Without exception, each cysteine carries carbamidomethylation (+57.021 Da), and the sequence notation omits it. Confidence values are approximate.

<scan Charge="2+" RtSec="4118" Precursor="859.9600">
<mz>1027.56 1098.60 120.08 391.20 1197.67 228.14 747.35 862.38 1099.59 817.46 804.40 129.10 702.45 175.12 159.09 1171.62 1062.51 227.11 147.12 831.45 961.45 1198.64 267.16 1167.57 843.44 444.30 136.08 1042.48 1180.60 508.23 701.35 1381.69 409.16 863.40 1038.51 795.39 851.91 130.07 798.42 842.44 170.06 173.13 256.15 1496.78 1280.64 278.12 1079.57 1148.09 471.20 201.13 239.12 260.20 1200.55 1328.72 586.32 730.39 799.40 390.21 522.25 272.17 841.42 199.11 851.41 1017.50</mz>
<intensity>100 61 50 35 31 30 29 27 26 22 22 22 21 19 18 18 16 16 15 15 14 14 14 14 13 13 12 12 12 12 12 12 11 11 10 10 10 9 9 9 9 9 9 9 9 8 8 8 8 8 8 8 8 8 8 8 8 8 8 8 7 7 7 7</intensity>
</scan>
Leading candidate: INYMVAPVTGNDVGIR
How sure: 0.90
Close rivals: -
PTMs: none
Precursor error: +13.6 ppm
Explained intensity: 34%
Cleavages seen: 9 of 15
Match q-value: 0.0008
Species: Homo sapiens
Termini: one end was not made by the enzyme
Interpreted peaks:
  136.08 immonium Y
  175.12 y1
  228.14 b2
  391.20 b3
  444.30 y4
  508.23 NYMV internal
  522.25 b4
  730.39 y7
  831.45 y8
  1027.56 y10
  1098.60 y11
  1197.67 y12
  1328.72 y13

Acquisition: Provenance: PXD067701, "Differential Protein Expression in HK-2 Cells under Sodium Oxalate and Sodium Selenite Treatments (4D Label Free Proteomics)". The origin of the sample is Homo sapiens. Conditions of this sample: strain: HK-2; material: cells. Digest: trypsin. Fragment spectra were generated by HCD and measured on Q Exactive.